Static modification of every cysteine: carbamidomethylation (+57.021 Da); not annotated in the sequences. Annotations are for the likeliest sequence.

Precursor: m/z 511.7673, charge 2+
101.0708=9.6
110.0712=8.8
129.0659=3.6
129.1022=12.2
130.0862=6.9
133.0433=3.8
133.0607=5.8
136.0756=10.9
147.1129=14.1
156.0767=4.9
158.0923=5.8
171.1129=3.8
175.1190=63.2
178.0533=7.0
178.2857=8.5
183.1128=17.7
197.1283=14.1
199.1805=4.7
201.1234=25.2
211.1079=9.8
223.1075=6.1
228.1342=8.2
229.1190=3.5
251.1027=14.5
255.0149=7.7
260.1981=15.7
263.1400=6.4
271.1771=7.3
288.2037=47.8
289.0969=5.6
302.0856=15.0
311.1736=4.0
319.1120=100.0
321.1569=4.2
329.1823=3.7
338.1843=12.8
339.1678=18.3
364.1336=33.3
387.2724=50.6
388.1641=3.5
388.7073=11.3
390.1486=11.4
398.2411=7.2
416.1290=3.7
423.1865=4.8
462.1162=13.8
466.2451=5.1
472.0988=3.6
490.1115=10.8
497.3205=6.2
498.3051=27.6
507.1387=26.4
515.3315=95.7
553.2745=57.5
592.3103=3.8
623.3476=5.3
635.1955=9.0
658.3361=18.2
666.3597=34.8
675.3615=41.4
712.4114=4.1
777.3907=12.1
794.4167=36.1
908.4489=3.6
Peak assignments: 175.1190 = y1 +R | 338.1843 = y2 +Y | 466.2451 = y3 +Q | 553.2745 = y4 +S | 666.3597 = y5 +I | 794.4167 = y6 +Q | 229.1190 = b2 +EV | 158.0923 = y1-NH3 | 321.1569 = y2-NH3 | 777.3907 = y6-NH3 | 388.7073 = y6-H2O^2+ | 211.1079 = b2-H2O | 339.1678 = b3-H2O | 201.1234 = a2 | 329.1823 = a3 | 101.0708 = imm Q | 136.0756 = imm Y
Top candidate: EVQISQYR
How sure: 0.99
PTMs: none
Calculated monoisotopic mass: 1021.5193 Da
Intensity explained: 31%
Cleavages seen: 6 of 7
Source protein: REST corepressor 2 (Rcor2, Q8C796)
Residues: 242-249
Order not shown by the fragments: E1-V2

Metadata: The biological source of the sample is Mus musculus. Conditions of this sample: strain: EGFP-SSC cell line; material: spermatogonial stem cell lysate; time: 48 h differentiation co-culture; extract: biotin-streptavidin peptide pull-down, on-bead digest. The proteins had been digested by trypsin. Source instrument: Orbitrap Fusion Lumos. Fragments with a clear isotope pattern were recalculated as singly charged ions.